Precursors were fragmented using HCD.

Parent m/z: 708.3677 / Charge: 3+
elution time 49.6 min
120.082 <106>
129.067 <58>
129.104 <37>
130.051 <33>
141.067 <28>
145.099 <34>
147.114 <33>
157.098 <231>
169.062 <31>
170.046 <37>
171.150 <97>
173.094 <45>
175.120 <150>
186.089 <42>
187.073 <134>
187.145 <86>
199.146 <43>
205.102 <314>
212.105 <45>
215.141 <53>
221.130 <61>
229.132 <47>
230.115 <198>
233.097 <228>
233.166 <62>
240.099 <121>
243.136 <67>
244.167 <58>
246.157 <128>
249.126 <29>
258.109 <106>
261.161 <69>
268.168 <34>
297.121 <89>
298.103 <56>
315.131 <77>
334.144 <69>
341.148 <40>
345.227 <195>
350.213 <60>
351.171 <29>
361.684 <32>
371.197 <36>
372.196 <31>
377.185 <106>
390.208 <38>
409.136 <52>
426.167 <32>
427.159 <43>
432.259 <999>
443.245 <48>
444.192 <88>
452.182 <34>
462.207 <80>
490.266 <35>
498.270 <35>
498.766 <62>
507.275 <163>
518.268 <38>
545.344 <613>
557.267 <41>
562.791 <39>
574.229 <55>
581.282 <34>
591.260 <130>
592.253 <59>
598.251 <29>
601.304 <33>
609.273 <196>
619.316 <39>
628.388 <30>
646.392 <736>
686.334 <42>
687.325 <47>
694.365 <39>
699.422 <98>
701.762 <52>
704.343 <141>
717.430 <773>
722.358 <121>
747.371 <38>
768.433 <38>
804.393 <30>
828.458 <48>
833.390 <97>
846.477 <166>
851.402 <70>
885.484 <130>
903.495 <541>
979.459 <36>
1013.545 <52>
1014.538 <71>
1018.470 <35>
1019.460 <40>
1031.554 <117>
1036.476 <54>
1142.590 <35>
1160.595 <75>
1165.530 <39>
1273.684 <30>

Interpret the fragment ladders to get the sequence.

The precursor has m/z 708.3677 and charge 3+, which gives a neutral mass of 2122.081 Da.

Reading from the C-terminal end, the y series starts at water plus a proton (19.018):
y1 175.120: +156.102 = R
y2 246.157: +71.037 = A
y3 345.227: +99.070 = V
y4 432.259: +87.032 = S
y5 545.344: +113.085 = L/I
y6 646.392: +101.048 = T
y7 717.430: +71.038 = A
y8 846.477: +129.047 = E
y9 903.495: +57.018 = G
y10 1031.554: +128.059 = Q
y11 1160.595: +129.041 = E
y12 1273.684: +113.089 = L/I
From the last y ion to the whole peptide (MH+): 849.40 = a gap (residues unknown)

Putting the steps together: (849.40 Da)LEQGEATLSVAR. This is not a full sequence. L = Leu or Ile.

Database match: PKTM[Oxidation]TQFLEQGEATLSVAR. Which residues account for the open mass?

PKTM[Oxidation]TQF accounts for the 849.40 gap (calc. 849.405).
The peptide's calculated mass is 2122.073 Da.

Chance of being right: 90%
Other possibilities: PKTM[Oxidation]TFQLEQGEATLSVAR - 5%
Annotated peaks, assuming the first:
* 120.082 = imm F
* 145.099 = int. AT-CO
* 169.062 = int. GE-H2O
* 173.094 = int. AT
* 175.120 = y1
* 186.089 = int. QG
* 187.073 = int. GE
* 187.145 = int. TL-CO
* 212.105 = int. TQ-H2O
* 215.141 = int. TL
* 229.132 = y2-NH3
* 230.115 = int. TQ
* 233.166 = int. FL-CO
* 240.099 = int. EQ-H2O
* 243.136 = int. LE
* 246.157 = y2
* 258.109 = int. EQ
* 261.161 = int. FL
* 297.121 = int. EQG-H2O
* 315.131 = int. EQG
* 345.227 = y3
* 350.213 = y7-H2O++
* 371.197 = int. LEQ
* 372.196 = int. FLE-H2O
* 377.185 = int. KTM[Oxidation]
* 390.208 = int. FLE
* 432.259 = y4
* 443.245 = y9-H2O++
* 490.266 = int. TQFL
* 507.275 = y10-H2O++
* 518.268 = int. QFLE
* 545.344 = y5
* 646.392 = y6
* 699.422 = y7-H2O
* 717.430 = y7
* 828.458 = y8-H2O
* 833.390 = b7-NH3
* 846.477 = y8
* 885.484 = y9-H2O
* 903.495 = y9
* 1013.545 = y10-H2O
* 1031.554 = y10
* 1142.590 = y11-H2O
* 1160.595 = y11
* 1273.684 = y12